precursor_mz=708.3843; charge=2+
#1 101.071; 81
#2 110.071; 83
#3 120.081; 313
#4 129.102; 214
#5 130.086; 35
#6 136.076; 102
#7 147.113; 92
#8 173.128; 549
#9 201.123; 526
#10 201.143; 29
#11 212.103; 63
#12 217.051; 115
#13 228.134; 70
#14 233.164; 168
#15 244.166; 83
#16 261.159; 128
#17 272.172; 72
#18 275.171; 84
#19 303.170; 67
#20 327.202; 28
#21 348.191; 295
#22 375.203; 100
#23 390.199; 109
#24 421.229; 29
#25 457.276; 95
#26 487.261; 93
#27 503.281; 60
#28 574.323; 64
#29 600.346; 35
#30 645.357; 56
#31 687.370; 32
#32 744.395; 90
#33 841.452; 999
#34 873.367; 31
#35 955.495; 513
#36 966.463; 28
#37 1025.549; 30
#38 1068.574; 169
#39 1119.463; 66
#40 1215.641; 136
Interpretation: TVFINPGSISQPR (confidence 99%)
Modifications: none | Molecular formula: C63H102N18O19 | Error: -2.0 ppm | Matched intensity: 75% | Cleavages seen: 9 of 12 | Source protein: Phosphoesterase (IGS65_000200, A0AAX1K2M1) | Residues: 121-133 | Taxon: Streptococcus mutans | Residues whose order the peaks leave open: T1-V2, S10-Q11, P12-R13
Annotation: {"841.452": "y8", "173.128": "a2", "201.123": "b2", "955.495": "y9", "120.081": "immonium F", "348.191": "b3", "1068.574": "y10", "233.164": "internal FI-CO", "1215.641": "y11", "261.159": "internal FI", "375.203": "internal FIN", "487.261": "y4", "744.395": "y7", "101.071": "immonium Q", "272.172": "y2", "228.134": "internal IN", "212.103": "internal NP", "600.346": "y5", "687.370": "y6", "421.229": "y8++"}

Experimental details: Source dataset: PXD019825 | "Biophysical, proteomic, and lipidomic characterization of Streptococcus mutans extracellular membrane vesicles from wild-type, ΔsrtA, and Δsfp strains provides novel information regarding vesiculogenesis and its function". Taxonomy: Streptococcus mutans serotype C. Sample details: material: cytoplasmic membrane; medium: Terleckyj defined medium; genotype: srtA deletion. Proteins were cut into peptides with trypsin. Spectra from Q Exactive HF.